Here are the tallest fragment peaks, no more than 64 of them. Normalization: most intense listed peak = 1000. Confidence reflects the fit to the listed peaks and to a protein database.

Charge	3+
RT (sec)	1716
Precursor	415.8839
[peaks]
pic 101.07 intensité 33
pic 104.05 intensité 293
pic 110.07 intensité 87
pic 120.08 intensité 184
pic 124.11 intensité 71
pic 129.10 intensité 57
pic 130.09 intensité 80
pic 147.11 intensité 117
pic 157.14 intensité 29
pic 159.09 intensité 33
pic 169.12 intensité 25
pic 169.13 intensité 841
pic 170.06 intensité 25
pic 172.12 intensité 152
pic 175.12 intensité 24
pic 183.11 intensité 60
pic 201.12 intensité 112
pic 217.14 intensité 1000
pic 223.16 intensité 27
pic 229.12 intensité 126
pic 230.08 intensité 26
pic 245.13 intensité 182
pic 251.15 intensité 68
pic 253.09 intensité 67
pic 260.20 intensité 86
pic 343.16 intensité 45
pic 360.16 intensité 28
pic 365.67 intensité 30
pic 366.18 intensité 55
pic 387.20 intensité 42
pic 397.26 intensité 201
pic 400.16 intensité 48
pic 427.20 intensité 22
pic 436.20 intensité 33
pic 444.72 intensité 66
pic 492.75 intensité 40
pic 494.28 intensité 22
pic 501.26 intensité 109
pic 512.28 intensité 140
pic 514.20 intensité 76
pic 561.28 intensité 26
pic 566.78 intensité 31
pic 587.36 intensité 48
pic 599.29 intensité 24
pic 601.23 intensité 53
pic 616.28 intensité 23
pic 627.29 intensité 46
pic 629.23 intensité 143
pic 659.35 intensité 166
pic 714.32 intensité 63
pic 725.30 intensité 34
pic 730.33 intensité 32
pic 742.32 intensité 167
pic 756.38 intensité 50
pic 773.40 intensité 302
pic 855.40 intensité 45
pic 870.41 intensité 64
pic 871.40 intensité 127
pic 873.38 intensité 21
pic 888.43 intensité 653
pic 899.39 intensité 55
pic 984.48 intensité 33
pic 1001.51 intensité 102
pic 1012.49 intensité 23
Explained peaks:
a2 217.14
y7 888.43
y6 773.40
immonium M 104.05
y3 397.26
immonium F 120.08
b2 245.13
y5 659.35
y4 512.28
y7-NH3 871.40
int LD 229.12
y1 147.11
int LD-CO 201.12
y8++ 501.26
y8 1001.51
immonium H 110.07
y2 260.20
y1-NH3 130.09
int HI 251.15
int DH 253.09
y7++ 444.72
y1-H2O 129.10
int DHI 366.18
y6-NH3 756.38
int FDH 400.16
int LDN 343.16
y6++ 387.20
y8-NH3++ 492.75
y7-NH3++ 436.20
y8-NH3 984.48
y9++ 566.78
int MLD 360.16
int HI-CO 223.16
int DN 230.08
y4-H2O 494.28
Peptide matches: {"LMLDNFDHIK": "99%"}
Modified residues: none
Elemental formula: C56H88N14O16S
Intensity explained: 68%
From protein: Aminodeoxyfutalosine synthase (mqnE, A0A1M6J679)
Position in protein: 285-294

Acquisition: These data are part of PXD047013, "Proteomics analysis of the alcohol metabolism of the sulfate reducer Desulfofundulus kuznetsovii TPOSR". The sample originates from Desulfofundulus sp. TPOSR. The protease used was trypsin. Which instrument and fragmentation? Orbitrap Exploris 480 and HCD.